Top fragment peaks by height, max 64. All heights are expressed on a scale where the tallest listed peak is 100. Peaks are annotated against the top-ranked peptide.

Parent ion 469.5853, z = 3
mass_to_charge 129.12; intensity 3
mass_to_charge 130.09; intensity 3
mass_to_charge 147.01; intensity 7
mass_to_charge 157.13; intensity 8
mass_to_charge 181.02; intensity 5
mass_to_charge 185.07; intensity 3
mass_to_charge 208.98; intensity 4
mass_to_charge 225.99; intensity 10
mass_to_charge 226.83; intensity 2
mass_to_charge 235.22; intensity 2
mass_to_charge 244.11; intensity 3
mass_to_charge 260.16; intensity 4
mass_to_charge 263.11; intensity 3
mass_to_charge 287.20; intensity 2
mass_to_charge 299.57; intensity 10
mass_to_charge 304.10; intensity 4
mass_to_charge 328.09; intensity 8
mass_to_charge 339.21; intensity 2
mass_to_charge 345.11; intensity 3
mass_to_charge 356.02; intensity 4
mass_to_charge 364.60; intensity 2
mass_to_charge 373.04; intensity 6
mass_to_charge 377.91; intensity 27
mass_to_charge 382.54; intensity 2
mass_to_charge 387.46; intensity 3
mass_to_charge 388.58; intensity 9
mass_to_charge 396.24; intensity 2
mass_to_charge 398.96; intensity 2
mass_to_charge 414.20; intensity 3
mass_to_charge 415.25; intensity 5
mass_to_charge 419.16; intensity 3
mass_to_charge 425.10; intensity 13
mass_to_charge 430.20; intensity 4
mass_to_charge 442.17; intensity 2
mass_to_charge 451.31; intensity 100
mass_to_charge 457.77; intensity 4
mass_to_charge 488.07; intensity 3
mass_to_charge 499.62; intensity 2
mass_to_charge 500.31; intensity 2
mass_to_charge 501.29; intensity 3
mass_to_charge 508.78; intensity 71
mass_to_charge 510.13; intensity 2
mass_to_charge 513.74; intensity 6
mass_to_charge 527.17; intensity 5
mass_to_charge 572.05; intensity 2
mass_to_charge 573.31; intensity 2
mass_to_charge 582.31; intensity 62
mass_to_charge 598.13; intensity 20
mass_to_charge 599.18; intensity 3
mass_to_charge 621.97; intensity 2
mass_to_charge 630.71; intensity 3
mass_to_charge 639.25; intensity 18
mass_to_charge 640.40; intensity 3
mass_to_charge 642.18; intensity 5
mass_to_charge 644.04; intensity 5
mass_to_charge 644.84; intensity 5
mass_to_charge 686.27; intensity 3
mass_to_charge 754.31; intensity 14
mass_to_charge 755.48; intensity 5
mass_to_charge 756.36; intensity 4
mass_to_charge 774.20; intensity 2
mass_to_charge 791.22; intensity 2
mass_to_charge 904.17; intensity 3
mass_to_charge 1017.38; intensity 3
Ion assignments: y8²⁺ at 451.31 | y9²⁺ at 508.78 | y10²⁺ at 582.31 | y7²⁺ at 377.91 | y6 at 598.13 | y11²⁺ at 639.25 | y7 at 754.31 | b2-H2O at 225.99 | y6²⁺ at 299.57 | y10³⁺ at 388.58 | y1 at 147.01 | y7 M+1 at 755.48 | y2 at 260.16 | y4 at 430.20 | y6 M+1 at 599.18 | b4-H2O at 488.07 | b2 at 244.11 | y5 at 501.29
Top candidate: ENFDFRPAGIIK, 0.99
Theoretical neutral mass: 1405.7354 Da | Precursor mass error: -0.9 ppm | Explained intensity: 69% | Backbone bonds with an ion: 10 of 11 | Residues whose order the peaks leave open: G9-I10

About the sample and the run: Proteolytic enzyme: trypsin. Instrument: Orbitrap Fusion Lumos; fragmentation: HCD. Fragment tolerance: 0.5 m/z.